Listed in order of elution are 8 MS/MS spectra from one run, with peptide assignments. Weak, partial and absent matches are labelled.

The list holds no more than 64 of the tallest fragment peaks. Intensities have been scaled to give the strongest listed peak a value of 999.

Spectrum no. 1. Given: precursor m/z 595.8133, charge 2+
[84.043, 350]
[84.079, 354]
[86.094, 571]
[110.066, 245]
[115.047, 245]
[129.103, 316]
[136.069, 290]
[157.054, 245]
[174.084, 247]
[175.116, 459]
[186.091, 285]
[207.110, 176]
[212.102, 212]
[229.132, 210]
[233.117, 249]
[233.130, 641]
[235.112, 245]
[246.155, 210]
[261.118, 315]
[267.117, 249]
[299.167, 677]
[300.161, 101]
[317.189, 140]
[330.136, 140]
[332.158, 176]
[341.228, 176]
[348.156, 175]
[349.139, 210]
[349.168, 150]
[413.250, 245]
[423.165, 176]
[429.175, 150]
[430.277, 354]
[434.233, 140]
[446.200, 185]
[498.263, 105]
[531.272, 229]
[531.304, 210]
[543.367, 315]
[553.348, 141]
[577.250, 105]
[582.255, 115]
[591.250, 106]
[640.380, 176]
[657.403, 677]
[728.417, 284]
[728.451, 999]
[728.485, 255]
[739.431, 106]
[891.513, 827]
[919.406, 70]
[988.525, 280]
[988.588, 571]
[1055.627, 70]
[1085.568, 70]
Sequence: DSPYANLIAAR - 0.99
Interpreted peaks: y1 175.116, y2 246.155, y3 317.189, y4 430.277, y5 543.367, y6 657.403, y7 728.451, y8 891.513, y9 988.588, y2-NH3 229.132, y3-NH3 300.161, y4-NH3 413.250, y6-NH3 640.380, int ANL 299.167, int PYA 332.158, int SPY 348.156, int PYAN 446.200, imm L/I 86.094

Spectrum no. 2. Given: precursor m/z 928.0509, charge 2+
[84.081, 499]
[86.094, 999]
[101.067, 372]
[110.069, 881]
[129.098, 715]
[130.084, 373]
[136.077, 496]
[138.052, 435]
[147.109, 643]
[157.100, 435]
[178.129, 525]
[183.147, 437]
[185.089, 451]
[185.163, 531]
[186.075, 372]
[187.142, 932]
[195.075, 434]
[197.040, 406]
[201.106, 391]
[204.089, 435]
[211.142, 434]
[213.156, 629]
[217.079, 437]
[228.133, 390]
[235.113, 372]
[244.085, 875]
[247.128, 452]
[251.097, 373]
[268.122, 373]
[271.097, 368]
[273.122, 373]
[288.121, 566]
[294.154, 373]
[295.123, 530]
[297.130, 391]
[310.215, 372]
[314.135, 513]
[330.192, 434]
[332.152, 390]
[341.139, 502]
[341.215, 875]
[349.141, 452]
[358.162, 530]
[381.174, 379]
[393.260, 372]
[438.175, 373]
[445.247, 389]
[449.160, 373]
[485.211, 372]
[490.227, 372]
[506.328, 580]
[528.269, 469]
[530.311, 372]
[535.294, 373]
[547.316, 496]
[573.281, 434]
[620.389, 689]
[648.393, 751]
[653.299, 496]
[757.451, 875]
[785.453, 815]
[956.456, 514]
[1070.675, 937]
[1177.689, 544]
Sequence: IVQLGHHPLVTLSEAIK - 0.60; or IVQLGHHPLVTLSEALK - 0.30
I/L variants: identical fragment masses.
Interpreted peaks, assuming the first: y1 147.109, y5 547.316, y10 1070.675, b2 213.156, b3 341.215, b6 648.393, b7 785.453, y1-NH3 130.084, b11-H2O 1177.689, a2 185.163, a6 620.389, a7 757.451, int SEA 288.121, int PLV 310.215, int GHH 332.152, imm K-NH3 84.081, imm L/I 86.094, imm H 110.069

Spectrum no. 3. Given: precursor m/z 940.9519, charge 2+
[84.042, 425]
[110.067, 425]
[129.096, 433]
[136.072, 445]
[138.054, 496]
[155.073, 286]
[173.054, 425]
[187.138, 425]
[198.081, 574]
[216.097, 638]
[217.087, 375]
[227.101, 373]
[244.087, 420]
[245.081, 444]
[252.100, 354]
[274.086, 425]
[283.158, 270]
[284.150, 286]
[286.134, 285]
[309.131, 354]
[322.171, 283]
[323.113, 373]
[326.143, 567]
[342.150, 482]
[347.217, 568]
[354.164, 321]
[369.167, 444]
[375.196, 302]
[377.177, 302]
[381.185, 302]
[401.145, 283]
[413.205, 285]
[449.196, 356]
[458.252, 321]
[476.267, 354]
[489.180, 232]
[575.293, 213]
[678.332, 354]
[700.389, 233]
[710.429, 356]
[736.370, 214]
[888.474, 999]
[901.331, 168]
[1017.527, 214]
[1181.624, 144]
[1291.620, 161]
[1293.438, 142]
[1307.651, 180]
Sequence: DGANTLEYEPLSDESLK - 0.90
Interpreted peaks: y3 347.217, y4 476.267, y6 678.332, y8 888.474, y9 1017.527, b2 173.054, b3 244.087, y4-H2O 458.252, y11-H2O 1291.620, a3 216.097, int PLSD 413.205, imm E-H2O 84.042, imm Y 136.072

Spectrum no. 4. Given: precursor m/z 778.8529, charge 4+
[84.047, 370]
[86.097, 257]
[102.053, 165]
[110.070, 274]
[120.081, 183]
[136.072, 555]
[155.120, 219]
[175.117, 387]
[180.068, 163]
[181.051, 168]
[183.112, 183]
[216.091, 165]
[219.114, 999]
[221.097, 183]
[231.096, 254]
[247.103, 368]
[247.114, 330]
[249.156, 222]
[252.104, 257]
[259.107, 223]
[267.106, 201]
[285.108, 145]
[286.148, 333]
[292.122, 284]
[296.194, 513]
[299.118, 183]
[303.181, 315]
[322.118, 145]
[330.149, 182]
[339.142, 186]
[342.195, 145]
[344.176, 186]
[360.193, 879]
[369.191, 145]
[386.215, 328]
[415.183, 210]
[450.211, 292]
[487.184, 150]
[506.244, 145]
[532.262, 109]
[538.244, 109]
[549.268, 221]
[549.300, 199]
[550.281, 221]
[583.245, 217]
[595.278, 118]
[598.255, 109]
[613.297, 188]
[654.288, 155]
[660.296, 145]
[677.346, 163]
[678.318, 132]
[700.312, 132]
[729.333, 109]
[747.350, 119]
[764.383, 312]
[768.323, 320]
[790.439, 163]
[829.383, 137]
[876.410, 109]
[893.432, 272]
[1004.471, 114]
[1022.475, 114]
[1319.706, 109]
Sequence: M(ox)VLYQITEQNFNHSFSAEESQYM(ox)QR - 0.90
Interpreted peaks: y1 175.117, y2 303.181, y3 450.211, y4 613.297, b2 247.114, b3 360.193, b6 764.383, y2-NH3 286.148, y3-CH4SO 386.215, y4-CH4SO 549.268, b2-CH4SO 183.112, b3-CH4SO 296.194, b3-H2O 342.195, b6-NH3 747.350, a2 219.114, int NHS 339.142, int ITE 344.176, imm L/I 86.097, imm E 102.053, imm H 110.070, imm F 120.081

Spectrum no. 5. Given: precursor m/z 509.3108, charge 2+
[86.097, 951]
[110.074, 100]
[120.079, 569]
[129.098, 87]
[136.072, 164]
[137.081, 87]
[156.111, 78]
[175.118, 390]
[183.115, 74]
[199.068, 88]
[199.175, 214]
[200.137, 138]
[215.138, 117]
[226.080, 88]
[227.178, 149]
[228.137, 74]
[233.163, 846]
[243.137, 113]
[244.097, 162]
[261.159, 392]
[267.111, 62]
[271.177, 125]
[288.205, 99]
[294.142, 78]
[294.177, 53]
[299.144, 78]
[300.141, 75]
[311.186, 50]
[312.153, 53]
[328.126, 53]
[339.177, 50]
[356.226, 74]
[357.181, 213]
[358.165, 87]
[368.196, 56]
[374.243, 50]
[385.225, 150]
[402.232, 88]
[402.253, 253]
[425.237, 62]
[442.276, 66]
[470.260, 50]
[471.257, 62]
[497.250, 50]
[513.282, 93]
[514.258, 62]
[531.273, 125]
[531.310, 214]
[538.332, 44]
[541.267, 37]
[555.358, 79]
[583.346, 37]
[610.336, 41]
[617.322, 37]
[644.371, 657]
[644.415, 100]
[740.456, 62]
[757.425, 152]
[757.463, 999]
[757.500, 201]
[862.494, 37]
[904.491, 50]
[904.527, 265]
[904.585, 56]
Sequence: IFLLENIR - 0.99
Interpreted peaks: y1 175.118, y2 288.205, y3 402.253, y5 644.371, y6 757.463, y7 904.527, b2 261.159, b3 374.243, y2-NH3 271.177, y3-NH3 385.225, y4-H2O 513.282, y4-NH3 514.258, b3-H2O 356.226, a2 233.163, int NI-CO 200.137, int LE-CO 215.138, int EN-H2O 226.080, int LL 227.178, int NI 228.137, int LE 243.137, int EN 244.097, int LEN 357.181, int LLEN 470.260, imm L/I 86.097, imm F 120.079

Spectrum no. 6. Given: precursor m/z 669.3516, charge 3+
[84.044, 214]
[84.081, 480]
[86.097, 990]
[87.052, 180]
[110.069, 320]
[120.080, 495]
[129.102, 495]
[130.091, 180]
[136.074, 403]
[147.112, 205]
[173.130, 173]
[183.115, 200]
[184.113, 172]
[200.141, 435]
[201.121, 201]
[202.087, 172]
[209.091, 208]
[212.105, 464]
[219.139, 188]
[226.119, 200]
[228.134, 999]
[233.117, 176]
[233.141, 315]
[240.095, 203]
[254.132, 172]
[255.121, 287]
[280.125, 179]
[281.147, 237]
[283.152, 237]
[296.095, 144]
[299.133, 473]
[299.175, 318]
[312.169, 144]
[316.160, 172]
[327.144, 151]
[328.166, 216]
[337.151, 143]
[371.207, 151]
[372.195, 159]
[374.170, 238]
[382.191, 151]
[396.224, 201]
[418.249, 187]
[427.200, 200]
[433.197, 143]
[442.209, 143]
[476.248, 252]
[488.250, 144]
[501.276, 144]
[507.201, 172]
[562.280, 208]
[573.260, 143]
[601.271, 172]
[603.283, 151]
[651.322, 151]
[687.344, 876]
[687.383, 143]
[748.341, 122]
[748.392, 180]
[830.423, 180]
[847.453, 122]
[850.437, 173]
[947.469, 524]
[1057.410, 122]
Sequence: NIAFSSINVIPYPNSQNK - 0.90
Interpreted peaks: y1 147.112, y4 476.248, y6 687.344, y7 850.437, y8 947.469, b2 228.134, b3 299.175, b8 847.453, y1-H2O 129.102, y1-NH3 130.091, y3-H2O 371.207, y3-NH3 372.195, y5-NH3 573.260, b6-NH3 603.283, b8-NH3 830.423, a1 87.052, a2 200.141, int SI-CO 173.130, int SI-H2O 183.115, int PN-CO 184.113, int SI 201.121, int NS 202.087, int PN 212.105, int PNS 299.133, int PNSQ 427.200, imm Q-NH3 84.044, imm K-NH3 84.081, imm L/I 86.097, imm F 120.080, imm Y 136.074

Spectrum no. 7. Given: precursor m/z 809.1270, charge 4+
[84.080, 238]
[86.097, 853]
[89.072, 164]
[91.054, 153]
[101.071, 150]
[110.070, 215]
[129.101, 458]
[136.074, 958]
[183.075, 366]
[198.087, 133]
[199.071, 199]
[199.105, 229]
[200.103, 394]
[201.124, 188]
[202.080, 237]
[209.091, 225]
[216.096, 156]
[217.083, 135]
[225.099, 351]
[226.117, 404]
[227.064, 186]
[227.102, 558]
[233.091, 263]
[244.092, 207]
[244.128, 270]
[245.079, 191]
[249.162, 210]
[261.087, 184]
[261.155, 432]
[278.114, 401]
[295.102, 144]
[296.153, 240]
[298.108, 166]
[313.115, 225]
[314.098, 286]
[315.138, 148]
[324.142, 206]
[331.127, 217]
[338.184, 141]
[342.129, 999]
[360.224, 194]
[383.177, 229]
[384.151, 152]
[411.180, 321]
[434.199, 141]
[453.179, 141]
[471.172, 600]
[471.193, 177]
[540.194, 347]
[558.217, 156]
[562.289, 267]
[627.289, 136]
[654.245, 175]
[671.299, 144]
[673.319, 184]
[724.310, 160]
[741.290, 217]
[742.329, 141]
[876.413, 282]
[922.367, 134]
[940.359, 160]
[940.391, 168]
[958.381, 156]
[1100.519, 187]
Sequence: AQSNPEDESLAIYNSSQDALSHWKSDVNK - 0.90
Interpreted peaks: y2 261.155, y3 360.224, y5 562.289, y9 1100.519, b2 200.103, b6 627.289, b7 742.329, b9 958.381, y1-H2O 129.101, y2-NH3 244.128, b2-NH3 183.075, b4-H2O 383.177, b4-NH3 384.151, b7-H2O 724.310, b9-H2O 940.359, int SQD-H2O 313.115, int SQD 331.127, int LSH 338.184, int PED 342.129, int SHW 411.180, int PEDE 471.172, int PEDESL 671.299, imm K-NH3 84.080, imm L/I 86.097, imm Q 101.071, imm H 110.070, imm Y 136.074

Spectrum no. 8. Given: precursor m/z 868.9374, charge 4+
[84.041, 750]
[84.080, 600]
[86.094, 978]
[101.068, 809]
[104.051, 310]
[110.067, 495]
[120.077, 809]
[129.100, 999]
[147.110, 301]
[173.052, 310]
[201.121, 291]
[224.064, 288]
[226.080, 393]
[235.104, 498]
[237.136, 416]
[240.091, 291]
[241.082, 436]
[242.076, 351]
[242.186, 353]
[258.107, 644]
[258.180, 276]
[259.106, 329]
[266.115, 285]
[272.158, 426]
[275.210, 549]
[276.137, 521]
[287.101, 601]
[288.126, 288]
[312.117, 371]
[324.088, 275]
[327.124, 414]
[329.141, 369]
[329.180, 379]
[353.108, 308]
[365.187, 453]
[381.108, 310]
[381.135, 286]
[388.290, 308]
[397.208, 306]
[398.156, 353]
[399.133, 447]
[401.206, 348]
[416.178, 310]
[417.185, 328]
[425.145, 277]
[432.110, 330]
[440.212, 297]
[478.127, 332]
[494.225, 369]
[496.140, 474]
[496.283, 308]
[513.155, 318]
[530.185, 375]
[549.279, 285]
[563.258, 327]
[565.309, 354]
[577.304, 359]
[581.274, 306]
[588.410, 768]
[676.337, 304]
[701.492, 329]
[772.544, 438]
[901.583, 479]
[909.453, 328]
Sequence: DGNQDFQESAIQSLQHVSEQAMQEAISLIKK - 0.90
Interpreted peaks: y1 147.110, y2 275.210, y3 388.290, y5 588.410, y6 701.492, y7 772.544, y7 3+ 258.180, y8 901.583, b2 173.052, b3 287.101, b5 530.185, y1-H2O 129.100, b5-NH3 513.155, a3 259.106, int SAI 272.158, int EQA 329.141, int IQS 329.180, int ESAI 401.206, int QESA 416.178, imm K-NH3 84.080, imm L/I 86.094, imm M 104.051

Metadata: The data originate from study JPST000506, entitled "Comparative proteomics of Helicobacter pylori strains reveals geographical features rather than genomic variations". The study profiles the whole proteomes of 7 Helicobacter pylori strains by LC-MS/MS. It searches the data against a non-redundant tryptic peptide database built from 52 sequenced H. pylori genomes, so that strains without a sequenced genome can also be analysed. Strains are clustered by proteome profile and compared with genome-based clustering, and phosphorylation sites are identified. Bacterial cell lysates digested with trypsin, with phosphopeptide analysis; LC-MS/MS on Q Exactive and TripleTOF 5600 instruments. Digestion protease: trypsin.